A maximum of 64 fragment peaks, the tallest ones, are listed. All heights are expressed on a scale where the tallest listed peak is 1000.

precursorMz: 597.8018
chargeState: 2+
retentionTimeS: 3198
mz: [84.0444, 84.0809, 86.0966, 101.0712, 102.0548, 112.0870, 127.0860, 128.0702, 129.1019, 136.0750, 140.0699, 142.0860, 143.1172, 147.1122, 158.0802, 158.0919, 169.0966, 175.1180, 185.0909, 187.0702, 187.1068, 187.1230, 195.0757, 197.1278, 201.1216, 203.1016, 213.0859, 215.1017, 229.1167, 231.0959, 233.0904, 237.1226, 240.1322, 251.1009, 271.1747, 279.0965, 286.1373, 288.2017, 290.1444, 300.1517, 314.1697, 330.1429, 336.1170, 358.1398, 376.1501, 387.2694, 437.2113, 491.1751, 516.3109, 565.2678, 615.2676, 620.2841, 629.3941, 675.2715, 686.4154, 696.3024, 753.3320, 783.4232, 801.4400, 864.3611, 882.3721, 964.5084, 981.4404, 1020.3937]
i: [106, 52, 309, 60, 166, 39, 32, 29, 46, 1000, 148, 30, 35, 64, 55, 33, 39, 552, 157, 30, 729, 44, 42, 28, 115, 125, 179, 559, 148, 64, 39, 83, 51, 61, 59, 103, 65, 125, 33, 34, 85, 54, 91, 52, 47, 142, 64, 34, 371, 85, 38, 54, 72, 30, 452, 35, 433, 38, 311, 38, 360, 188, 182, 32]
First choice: ETYDGIEVIR
Est. probability: 0.99
PTMs: none
Formula: C52H83N13O19
Monoisotopic mass: 1193.5928 Da
Error: -3.2 ppm
Share of listed intensity explained: 56%
Bond coverage: 8 of 9
Species: Nitrospira moscoviensis
Explained peaks:
| m/z | ion |
|---|---|
| 136.0750 | immonium Y |
| 175.1180 | y1 |
| 686.4154 | y6 |
| 516.3109 | y4 |
| 801.4400 | y7 |
| 86.0966 | immonium L/I |
| 964.5084 | y8 |
| 213.0859 | b2-H2O |
| 102.0548 | a1 |
| 229.1167 | internal-EV |
| 387.2694 | y3 |
| 288.2017 | y2 |
| 203.1016 | a2 |
| 201.1216 | internal-EV-CO |
| 84.0444 | immonium E-H2O |
| 279.0965 | internal-YD |
| 336.1170 | internal-YDG |
| 629.3941 | y5 |
| 286.1373 | internal-DGI |
| 231.0959 | b2 |
| 251.1009 | internal-YD-CO |
| 271.1747 | y2-NH3 |
| 376.1501 | b3-H2O |
| 112.0870 | immonium R-NH3 |
| 491.1751 | b4-H2O |
| 300.1517 | internal-GIE |
| 158.0919 | y1-NH3 |

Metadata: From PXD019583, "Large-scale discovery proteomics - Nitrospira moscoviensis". Sampled organism(s): Nitrospira moscoviensis. The sample: run type: fraction series; strain: M-1; genome: NZ_CP011801.1; material: cells; medium: NOB mineral salts medium with nitrite; setting: membrane bioreactor, steady state; extract: soluble protein fraction, high pH reversed-phase fractionated; fraction: high pH fraction 2. Proteolytic enzyme: trypsin. Data acquired on Q Exactive.